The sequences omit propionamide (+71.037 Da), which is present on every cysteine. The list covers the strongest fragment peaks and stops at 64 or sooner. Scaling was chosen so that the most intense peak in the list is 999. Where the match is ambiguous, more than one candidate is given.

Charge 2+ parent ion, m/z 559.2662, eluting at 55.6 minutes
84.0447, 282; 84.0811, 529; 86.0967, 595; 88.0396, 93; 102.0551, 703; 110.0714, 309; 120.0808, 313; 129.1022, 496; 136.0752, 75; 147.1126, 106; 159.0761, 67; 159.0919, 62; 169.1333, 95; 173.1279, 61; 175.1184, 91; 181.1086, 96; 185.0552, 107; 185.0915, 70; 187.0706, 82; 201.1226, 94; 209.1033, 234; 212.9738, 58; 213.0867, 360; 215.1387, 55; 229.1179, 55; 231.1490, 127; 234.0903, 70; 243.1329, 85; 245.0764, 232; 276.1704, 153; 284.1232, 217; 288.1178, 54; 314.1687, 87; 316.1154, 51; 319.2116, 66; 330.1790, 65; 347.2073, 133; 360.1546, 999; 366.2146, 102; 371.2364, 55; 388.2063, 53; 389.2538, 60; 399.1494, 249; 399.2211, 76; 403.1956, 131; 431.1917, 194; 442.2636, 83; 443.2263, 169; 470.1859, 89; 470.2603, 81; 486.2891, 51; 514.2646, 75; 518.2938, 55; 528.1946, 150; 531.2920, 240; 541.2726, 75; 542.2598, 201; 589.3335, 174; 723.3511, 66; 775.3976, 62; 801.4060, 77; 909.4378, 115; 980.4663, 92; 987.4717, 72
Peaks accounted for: y1+ (175.1184) | y5+ (723.3511) | y6+ (909.4378) | y7+ (980.4663) | b2+ (209.1033) | b4+ (542.2598) | a2+ (181.1086) | immonium Q-NH3 (84.0447) | immonium H (110.0714) | immonium F (120.0808) | immonium W (159.0919)
Call: HAWFQWSR (0.90)
PTMs: none; Molecular formula: C54H68N16O11; Monoisotopic mass: 1116.5253 Da; Precursor error: -6.7 ppm; Source protein: Amino acid transporter heavy chain SLC3A1 (SLC3A1, Q3SZF7); Protein positions: 220-227; Taxon: Bos taurus

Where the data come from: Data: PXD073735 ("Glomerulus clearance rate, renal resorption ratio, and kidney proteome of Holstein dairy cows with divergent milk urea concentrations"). Species sampled: Bos taurus. Experimental condition: strain: German Holstein; material: kidney cortex and medulla; medium: total mixed ration, 15% crude protein. Protease for the digest: trypsin. Acquisition was done on Q Exactive HF.